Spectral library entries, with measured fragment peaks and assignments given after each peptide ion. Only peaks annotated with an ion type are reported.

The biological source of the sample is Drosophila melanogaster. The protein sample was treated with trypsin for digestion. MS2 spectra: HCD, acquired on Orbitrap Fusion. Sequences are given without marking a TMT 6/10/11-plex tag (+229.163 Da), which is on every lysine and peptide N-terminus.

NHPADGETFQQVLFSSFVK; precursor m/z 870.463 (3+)
120.081	30 = immonium F
200.139	7 = internal-QV-CO
221.128	8 = internal-TF-CO
228.134	8 = internal-QV
230.170	63 = whole tag
235.107	6 = internal-FS
249.123	7 = internal-TF
257.124	16 = internal-QQ
276.133	15 = internal-FQ
284.124	8 = internal-PAD
325.184	9 = b_4^2
344.212	25 = b_1
376.275	99 = y_1
382.697	18 = b_5^2
404.192	5 = internal-FQQ
411.208	10 = b_6^2
453.276	33 = a_2
470.187	6 = internal-PADGE
475.343	62 = y_2
475.729	45 = b_7^2
481.271	100 = b_2
517.247	78 = b_8-H2O^2
526.252	55 = b_8^2
569.349	13 = y_8-H2O^2
590.781	16 = b_9-H2O^2
599.786	19 = b_9^2
622.411	38 = y_3
649.361	19 = b_4
654.810	7 = b_10-H2O^2
663.816	55 = b_10^2
709.443	51 = y_4
718.840	6 = b_11-H2O^2
719.335	13 = b_11-NH3^2
727.845	57 = b_11^2
764.387	46 = b_5
777.379	6 = b_12^2
796.475	86 = y_5
821.410	9 = b_6
922.457	8 = a_7
943.543	64 = y_6
950.451	35 = b_7
1033.488	17 = b_8-H2O
1051.498	20 = b_8
1056.627	43 = y_7
1155.692	13 = y_8
1170.568	9 = a_9
1180.553	6 = b_9-H2O
1198.566	18 = b_9
1199.569	18 = b_9 M+1
1326.624	16 = b_10
Conf.: near certain

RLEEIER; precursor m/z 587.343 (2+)
157.108	2 = y_1-H2O
158.092	4 = y_1-NH3
175.119	52 = y_1
215.139	1 = internal-LE-CO
230.170	9 = whole tag
243.134	3 = internal-LE
287.135	4 = y_2-NH3
304.161	2 = y_2
372.176	2 = internal-LEE
379.223	10 = b_4^2
386.271	9 = b_1
400.218	1 = y_3-NH3
417.245	13 = y_3
435.765	3 = b_5^2
471.360	1 = a_2
482.328	3 = b_2-NH3
499.355	1 = b_2
500.287	8 = b_6^2
528.277	2 = y_4-H2O
546.288	8 = y_4
578.338	6 = p-H2O^2
578.830	100 = p-NH3^2
600.402	3 = a_3
611.371	7 = b_3-NH3
628.397	7 = b_3
657.319	1 = y_5-H2O
675.331	4 = y_5
729.445	5 = a_4
740.414	18 = b_4-NH3
757.440	15 = b_4
788.415	15 = y_6
842.529	2 = a_5
853.498	6 = b_5-NH3
870.524	4 = b_5
971.572	15 = a_6
982.543	5 = b_6-NH3
999.571	16 = b_6
Conf.: near certain

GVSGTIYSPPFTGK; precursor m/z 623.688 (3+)
120.081	10 = immonium F
136.075	40 = immonium Y
157.097	8 = internal-SP-CO
167.117	2 = internal-PP-CO
185.092	4 = internal-SP
195.112	4 = internal-PP
217.133	21 = internal-PF-CO
221.128	2 = internal-FT-CO
223.107	1 = internal-YS-CO
230.170	29 = whole tag
233.091	3 = internal-YS-H2O
245.128	11 = internal-PF
249.123	2 = internal-FT
251.102	3 = internal-YS
287.191	6 = b_1
332.204	3 = y_4-H2O^2
342.180	4 = internal-PPF
346.175	5 = internal-PFT
358.264	6 = a_2
376.274	21 = y_1
380.730	13 = y_5-H2O^2
386.259	12 = b_2
389.735	19 = y_5^2
429.256	4 = y_6-H2O^2
433.296	45 = y_2
438.262	77 = y_6^2
443.228	3 = internal-PPFT
445.296	2 = a_3
473.291	9 = b_3
516.331	3 = y_3-H2O
530.312	15 = b_4
534.343	70 = y_3
603.365	24 = a_5
613.349	25 = b_5-H2O
631.360	100 = b_5
663.401	4 = y_4-H2O
681.411	42 = y_4
716.449	23 = a_6
726.433	17 = b_6-H2O
744.443	85 = b_6
760.453	5 = y_5-H2O
778.464	86 = y_5
857.506	2 = y_6-H2O
875.517	32 = y_6
879.512	11 = a_7
907.506	37 = b_7
962.548	6 = y_7
966.543	14 = a_8
976.528	19 = b_8-H2O
994.539	27 = b_8
Conf.: near certain

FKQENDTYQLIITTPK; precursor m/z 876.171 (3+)
136.076	3 = immonium Y
199.180	4 = internal-LI-CO
214.155	2 = internal-QL-CO
227.175	3 = internal-LI
230.170	25 = whole tag
237.167	2 = y_2^2
242.149	2 = internal-QL
292.128	4 = internal-YQ
349.243	1 = a_1
355.233	2 = internal-QLI
367.751	2 = b_2^2
376.275	19 = y_1
377.238	3 = b_1
405.212	1 = internal-YQL
431.780	2 = b_3^2
473.327	100 = y_2
496.301	5 = b_4^2
553.323	4 = b_5^2
556.365	3 = y_3-H2O
574.375	19 = y_3
602.323	2 = b_6-NH3^2
610.836	64 = b_6^2
652.355	9 = b_7-H2O^2
657.412	2 = y_4-H2O
661.360	35 = b_7^2
675.423	36 = y_4
706.500	1 = a_2
733.886	8 = b_8-H2O^2
734.495	3 = b_2
742.892	36 = b_8^2
770.496	2 = y_5-H2O
788.507	31 = y_5
797.916	4 = b_9-H2O^2
798.411	6 = b_9-NH3^2
806.921	90 = b_9^2
854.457	1 = b_10-H2O^2
854.951	5 = b_10-NH3^2
862.554	2 = b_3
863.463	23 = b_10^2
901.591	13 = y_6
911.493	1 = b_11-NH3^2
920.005	3 = b_11^2
991.597	3 = b_4
1014.675	5 = y_7
1105.639	2 = b_5
1142.732	1 = y_8
1220.666	9 = b_6
1293.717	1 = a_7
1321.713	4 = b_7
1484.777	4 = b_8
1584.840	1 = a_9
1612.835	3 = b_9
1725.918	1 = b_10
Conf.: near certain

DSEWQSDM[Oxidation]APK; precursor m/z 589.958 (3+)
159.092	22 = immonium W
191.085	4 = internal-M[Oxidation]A-CO
219.079	1 = internal-M[Oxidation]A
230.170	16 = whole tag
237.168	13 = y_2^2
263.069	6 = internal-DM[Oxidation]
313.114	2 = internal-QSD-H2O
315.145	2 = internal-WQ
331.124	1 = internal-QSD
332.090	2 = internal-SDM[Oxidation]-H2O
345.197	6 = b_1
350.101	5 = internal-SDM[Oxidation]
376.275	29 = y_1
404.234	3 = a_2
432.228	8 = b_2
473.328	100 = y_2
526.354	1 = y_3-H2O
533.276	13 = a_3
543.260	2 = b_3-H2O
544.365	16 = y_3
561.271	76 = b_3
568.625	2 = p-CH4SO^3
627.402	8 = y_4-CH4SO
691.400	4 = y_4
719.356	13 = a_4
729.341	2 = b_4-H2O
742.429	4 = y_5-CH4SO
747.350	30 = b_4
806.427	2 = y_5
829.461	7 = y_6-CH4SO
847.414	5 = a_5
875.409	15 = b_5
893.460	3 = y_6
934.446	1 = a_6
944.430	1 = b_6-H2O
962.441	3 = b_6
1059.457	1 = b_7-H2O
1060.442	3 = b_7-NH3
1077.467	12 = b_7
1160.505	1 = b_8-CH4SO
Conf.: near certain